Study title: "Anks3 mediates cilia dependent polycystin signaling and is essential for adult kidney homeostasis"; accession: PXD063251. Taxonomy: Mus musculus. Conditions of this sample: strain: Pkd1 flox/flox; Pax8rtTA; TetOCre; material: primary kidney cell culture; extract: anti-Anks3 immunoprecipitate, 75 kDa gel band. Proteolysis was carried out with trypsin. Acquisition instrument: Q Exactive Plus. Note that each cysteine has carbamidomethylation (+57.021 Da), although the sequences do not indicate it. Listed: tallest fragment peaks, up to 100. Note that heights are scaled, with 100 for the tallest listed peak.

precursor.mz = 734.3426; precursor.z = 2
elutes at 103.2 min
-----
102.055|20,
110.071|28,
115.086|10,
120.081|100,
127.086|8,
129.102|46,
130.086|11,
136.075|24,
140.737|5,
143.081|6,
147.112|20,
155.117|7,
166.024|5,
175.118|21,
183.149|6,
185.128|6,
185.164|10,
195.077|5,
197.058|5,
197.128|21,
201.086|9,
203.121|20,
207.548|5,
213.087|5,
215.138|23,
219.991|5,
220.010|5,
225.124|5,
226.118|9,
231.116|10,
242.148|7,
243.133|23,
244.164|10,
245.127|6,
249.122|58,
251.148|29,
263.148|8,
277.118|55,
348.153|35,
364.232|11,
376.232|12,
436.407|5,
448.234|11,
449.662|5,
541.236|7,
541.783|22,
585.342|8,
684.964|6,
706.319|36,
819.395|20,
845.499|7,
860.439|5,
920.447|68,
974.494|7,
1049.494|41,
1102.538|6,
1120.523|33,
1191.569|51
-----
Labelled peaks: 175.118 y1; 448.234 y4; 706.319 y6; 819.395 y7; 920.447 y8; 1049.494 y9; 1120.523 y10; 1191.569 y11; 277.118 b2; 348.153 b3; 1102.538 y10-H2O; 249.122 a2; 115.086 internal AA-CO; 143.081 internal AA; 197.128 internal TL-H2O; 201.086 internal EA; 215.138 internal TL; 225.124 internal LE-H2O; 243.133 internal LE; 102.055 E immonium; 120.081 F immonium
Assignment: FEAAETLEEAAMR (99%)
Mods: none; Molecular formula: C62H98N16O23S; Theoretical neutral mass: 1466.6711 Da; Intensity explained: 62%; Bonds covered: 8 of 12; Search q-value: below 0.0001; From protein: Kinesin light chain 1 (Klc1, O88447); Protein positions: 479-491